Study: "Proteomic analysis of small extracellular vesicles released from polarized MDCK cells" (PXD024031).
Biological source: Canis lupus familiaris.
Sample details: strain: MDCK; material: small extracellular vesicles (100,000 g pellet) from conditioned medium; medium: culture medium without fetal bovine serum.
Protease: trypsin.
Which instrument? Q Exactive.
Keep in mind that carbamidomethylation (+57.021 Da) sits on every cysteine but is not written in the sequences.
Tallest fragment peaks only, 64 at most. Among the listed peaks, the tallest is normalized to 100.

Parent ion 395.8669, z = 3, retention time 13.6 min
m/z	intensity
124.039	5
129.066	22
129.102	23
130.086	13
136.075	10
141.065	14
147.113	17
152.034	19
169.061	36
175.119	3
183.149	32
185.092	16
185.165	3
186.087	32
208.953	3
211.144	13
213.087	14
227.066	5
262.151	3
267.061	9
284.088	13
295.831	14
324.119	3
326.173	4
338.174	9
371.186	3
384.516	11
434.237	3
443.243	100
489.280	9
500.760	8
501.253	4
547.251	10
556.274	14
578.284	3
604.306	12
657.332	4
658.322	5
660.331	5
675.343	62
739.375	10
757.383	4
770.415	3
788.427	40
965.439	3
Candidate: GQDPLADRGEK
Probability: 0.99
Next best: none
Mods: none; Chemical formula: C48H80N16O19; Calculated monoisotopic mass: 1184.5786 Da; Intensity explained: 77%; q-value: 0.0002; From protein: Major vault protein (MVP, A0A8C0SNT7); Location: 430-440
Labelled peaks: 443.243: y8++, 675.343: y6+, 788.427: y7+, 169.061: b2-NH3+, 183.149: int(PL-CO), 186.087: b2+, 129.102: y1-H2O+, 147.113: y1+, 185.092: int(DP-CO), 295.831: y8+++, 556.274: y10-NH3++, 213.087: int(DP), 284.088: b3-NH3+, 130.086: y1-NH3+, 211.144: int(PL), 604.306: y5+, 489.280: y4+, 338.174: y6++, 500.760: y9++, 658.322: y6-NH3+, 326.173: int(DPL), 657.332: y6-H2O+, 434.237: y8-H2O++, 770.415: y7-H2O+